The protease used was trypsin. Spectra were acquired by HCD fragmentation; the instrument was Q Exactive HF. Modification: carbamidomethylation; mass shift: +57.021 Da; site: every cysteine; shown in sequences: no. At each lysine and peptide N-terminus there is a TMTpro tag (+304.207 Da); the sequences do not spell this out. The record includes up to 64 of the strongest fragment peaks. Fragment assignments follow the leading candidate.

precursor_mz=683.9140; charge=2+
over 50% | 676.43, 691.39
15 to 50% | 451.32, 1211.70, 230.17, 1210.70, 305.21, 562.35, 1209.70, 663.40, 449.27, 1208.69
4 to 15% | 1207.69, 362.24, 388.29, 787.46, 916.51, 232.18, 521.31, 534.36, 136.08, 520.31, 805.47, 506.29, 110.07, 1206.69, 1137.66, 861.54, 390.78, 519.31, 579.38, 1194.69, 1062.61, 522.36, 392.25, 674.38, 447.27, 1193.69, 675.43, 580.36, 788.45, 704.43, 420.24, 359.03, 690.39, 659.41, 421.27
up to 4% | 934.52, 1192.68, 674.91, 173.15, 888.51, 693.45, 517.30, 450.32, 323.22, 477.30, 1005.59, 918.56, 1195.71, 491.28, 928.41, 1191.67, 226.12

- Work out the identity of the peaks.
  y1 +K: 451.32
y2 +Q: 579.38
y3 +P: 676.43
y4 +E: 805.47
y5 +L: 918.56
y6 +S: 1005.59
b1 +G: 362.24
b2 +S: 449.27
b3 +L: 562.35
b4 +E: 691.39
b5 +P: 788.45
b6 +Q: 916.51
y4-H2O: 787.46
a2: 421.27
a3: 534.36
a4: 663.40
a6: 888.51
parent-H2O 2+: 674.91
int PQ: 226.12
intact tag: 305.21

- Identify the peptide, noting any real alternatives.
  GSLEPQK (prob. 0.99)

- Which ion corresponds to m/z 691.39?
  m/z 691.39 = b4; the first 4 residues (GSLE), charge 1+.

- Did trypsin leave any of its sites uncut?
  No site was missed.

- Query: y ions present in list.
  y1, y2, y3, y4, y5 and y6.